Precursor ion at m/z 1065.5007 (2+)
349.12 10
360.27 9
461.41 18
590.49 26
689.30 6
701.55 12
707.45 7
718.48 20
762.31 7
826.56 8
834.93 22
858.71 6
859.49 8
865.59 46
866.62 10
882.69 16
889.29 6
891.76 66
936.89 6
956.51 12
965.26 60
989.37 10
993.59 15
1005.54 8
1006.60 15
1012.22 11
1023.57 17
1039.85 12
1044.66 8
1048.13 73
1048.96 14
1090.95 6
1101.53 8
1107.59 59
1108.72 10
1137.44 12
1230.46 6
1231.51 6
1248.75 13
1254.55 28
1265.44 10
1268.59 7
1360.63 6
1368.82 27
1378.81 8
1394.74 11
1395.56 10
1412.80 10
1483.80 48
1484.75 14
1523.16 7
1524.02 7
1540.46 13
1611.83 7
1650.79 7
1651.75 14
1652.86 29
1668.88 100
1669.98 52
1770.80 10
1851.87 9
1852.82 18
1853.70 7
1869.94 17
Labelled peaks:
| m/z | ion |
|---|---|
| 1668.88 | y14 |
| 891.76 | y15^2+ |
| 965.26 | y16^2+ |
| 1107.59 | y9 |
| 1669.98 | y14 13C |
| 1483.80 | y12 |
| 865.59 | y7 |
| 1652.86 | b14-NH3 |
| 1368.82 | y11 |
| 590.49 | y5 |
| 834.93 | y14^2+ |
| 718.48 | y6 |
| 461.41 | y4 |
| 1869.94 | b16 |
| 1023.57 | b9 |
| 882.69 | y15-H2O^2+ |
| 993.59 | y8 |
| 1006.60 | b9-NH3 |
| 1484.75 | y12 13C |
| 1651.75 | b14-H2O or y14-NH3 |
| 701.55 | y6-NH3 |
| 1394.74 | b12-H2O |
| 1108.72 | y9 13C |
| 866.62 | y7 13C |
| 1770.80 | b15 |
| 1412.80 | b12 |
| 349.12 | b3 |
| 1395.56 | b12-H2O 13C |
| 360.27 | y3 |
| 1851.87 | b16-H2O |
| 859.49 | b8-NH3 |
| 1005.54 | b9-H2O |
| 1650.79 | y14-H2O |
| 1611.83 | y13 |
| 762.31 | b7 |
Best candidate: SNFIGQDNFNQFQETVNK [99%]
Elemental formula: C93H136N26O32; Share of listed intensity explained: 71%; Source protein: Protein transport protein YIF1 (YIF1, P53845); Protein positions: 76-93; Organism: Saccharomyces cerevisiae; Observed mass: 2128.987 Da; Peptide ends: one end was not made by the enzyme; Order taken from the database: S1-N2, N8-F9, N17-K18

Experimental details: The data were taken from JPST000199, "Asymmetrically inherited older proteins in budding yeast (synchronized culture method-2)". This sample is of Saccharomyces cerevisiae origin. Proteins were subjected to digestion with trypsin. Data were collected on LTQ Orbitrap. The fragment scans are low resolution (about ±0.5 m/z).